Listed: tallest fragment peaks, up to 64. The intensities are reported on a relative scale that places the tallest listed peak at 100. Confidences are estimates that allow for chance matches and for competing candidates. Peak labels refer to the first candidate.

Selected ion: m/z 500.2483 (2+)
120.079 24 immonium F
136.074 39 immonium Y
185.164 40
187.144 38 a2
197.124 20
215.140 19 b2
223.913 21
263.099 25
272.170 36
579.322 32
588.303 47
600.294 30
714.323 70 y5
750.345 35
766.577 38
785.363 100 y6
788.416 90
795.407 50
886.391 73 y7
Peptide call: LTANDYFR [strong, 90%]
PTMs: none | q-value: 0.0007 | Protein's organism: Drosophila melanogaster | Precursor neutral mass: 998.482 Da | Stretches of unproven order: N4-R8

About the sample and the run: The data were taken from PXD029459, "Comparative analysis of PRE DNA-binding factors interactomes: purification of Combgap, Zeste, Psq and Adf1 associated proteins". The sample derives from Drosophila melanogaster. Sample details: strain: S2 cells; material: nuclear extract; extract: immunoprecipitation eluate. The proteins were cleaved with trypsin. Acquisition instrument: Orbitrap Fusion Lumos.